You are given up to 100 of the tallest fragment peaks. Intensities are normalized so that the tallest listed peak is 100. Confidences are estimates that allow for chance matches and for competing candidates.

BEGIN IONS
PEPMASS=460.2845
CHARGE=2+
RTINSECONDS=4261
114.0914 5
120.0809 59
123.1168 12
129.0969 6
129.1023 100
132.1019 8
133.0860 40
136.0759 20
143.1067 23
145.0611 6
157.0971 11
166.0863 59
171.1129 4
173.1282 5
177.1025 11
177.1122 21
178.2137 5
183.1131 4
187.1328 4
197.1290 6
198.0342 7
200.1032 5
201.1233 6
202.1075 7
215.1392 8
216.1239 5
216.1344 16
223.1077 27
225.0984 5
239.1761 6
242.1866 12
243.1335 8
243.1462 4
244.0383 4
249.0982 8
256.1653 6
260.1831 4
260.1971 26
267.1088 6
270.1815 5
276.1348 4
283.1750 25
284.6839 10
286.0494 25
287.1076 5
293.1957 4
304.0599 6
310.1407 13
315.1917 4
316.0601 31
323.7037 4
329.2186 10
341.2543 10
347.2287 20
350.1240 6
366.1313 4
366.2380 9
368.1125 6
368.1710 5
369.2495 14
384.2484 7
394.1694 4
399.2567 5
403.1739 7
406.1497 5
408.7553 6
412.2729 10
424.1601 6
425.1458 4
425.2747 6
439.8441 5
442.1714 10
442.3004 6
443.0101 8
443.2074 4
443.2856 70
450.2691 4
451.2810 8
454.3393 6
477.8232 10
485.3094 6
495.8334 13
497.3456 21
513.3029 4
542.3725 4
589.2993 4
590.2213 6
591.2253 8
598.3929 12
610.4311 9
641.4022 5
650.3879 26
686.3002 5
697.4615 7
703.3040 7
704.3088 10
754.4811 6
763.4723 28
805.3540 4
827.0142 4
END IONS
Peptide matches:
1) GVIKVISGF | 0.99
PTMs: none; Precursor error: +0.6 ppm; Bond coverage: 6 of 8; Order not shown by the fragments: G1-V2, K4-V5
Peak labels:
- 120.0809: immonium F
- 129.1023: a2
- 157.0971: b2
- 166.0863: y1
- 223.1077: y2
- 242.1866: a3
- 270.1815: b3
- 310.1407: y3
- 341.2543: VIK internal
- 451.2810: precursor-H2O(2+)
- 454.3393: IKVI internal
- 497.3456: b5
- 610.4311: b6
- 650.3879: y6
- 697.4615: b7
- 754.4811: b8
- 763.4723: y7

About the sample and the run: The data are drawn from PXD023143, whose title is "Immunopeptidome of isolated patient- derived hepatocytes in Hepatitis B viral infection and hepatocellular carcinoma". Organism(s): Homo sapiens. Sample conditions: extract: HLA-I bound peptides (immunoprecipitation). Data were acquired on peptides that had not been treated with a protease. Fragmentation: HCD; instrument: Orbitrap Fusion Lumos.